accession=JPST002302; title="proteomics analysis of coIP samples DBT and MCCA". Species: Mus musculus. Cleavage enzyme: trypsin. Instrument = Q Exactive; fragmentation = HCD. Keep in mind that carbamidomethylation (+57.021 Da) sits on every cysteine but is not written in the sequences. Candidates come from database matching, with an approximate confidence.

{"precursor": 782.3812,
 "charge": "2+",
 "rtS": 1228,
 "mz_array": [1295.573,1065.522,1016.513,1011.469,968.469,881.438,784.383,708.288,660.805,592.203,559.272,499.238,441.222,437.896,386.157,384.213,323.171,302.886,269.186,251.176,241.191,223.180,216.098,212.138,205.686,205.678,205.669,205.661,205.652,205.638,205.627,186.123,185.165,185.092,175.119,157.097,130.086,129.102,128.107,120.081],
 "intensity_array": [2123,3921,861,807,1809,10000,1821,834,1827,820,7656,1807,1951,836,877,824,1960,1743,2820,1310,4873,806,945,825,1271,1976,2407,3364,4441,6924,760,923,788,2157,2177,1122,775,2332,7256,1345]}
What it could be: {"(ac)-ILDDPSPPQPGEEK": 0.80}
Measured neutral mass: 1562.748 Da
Peak annotations: 128.107 -> a1; 129.102 -> y1-H2O; 130.086 -> y1-NH3; 157.097 -> internal PS-CO; 185.092 -> internal PS; 241.191 -> a2; 251.176 -> b2-H2O; 269.186 -> b2; 323.171 -> internal PPQ; 384.213 -> b3; 441.222 -> y8++; 499.238 -> b4; 559.272 -> y5; 784.383 -> y7; 881.438 -> y8; 968.469 -> y9; 1065.522 -> y10; 1295.573 -> y12